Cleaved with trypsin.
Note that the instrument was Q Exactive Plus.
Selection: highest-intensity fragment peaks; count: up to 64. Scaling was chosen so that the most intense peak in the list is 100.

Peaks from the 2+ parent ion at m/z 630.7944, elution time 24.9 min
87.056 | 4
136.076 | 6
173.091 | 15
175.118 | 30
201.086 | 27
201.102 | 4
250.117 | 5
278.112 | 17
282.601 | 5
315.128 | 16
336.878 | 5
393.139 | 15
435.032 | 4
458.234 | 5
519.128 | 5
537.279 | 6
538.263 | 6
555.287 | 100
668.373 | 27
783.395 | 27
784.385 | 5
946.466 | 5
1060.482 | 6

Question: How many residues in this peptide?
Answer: The peptide is 11 residues long.

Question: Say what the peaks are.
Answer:
y5: 555.287
y1: 175.118
b2: 201.086
y6: 668.373
y7: 783.395
internal NY: 278.112
b3: 315.128
internal NYD: 393.139
a2: 173.091
y5-H2O: 537.279
y5-NH3: 538.263
imm Y: 136.076
internal NY-CO: 250.117
y4: 458.234
y8: 946.466
imm N: 87.056

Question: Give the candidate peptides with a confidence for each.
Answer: {"AENYDIPPADR": "99%"}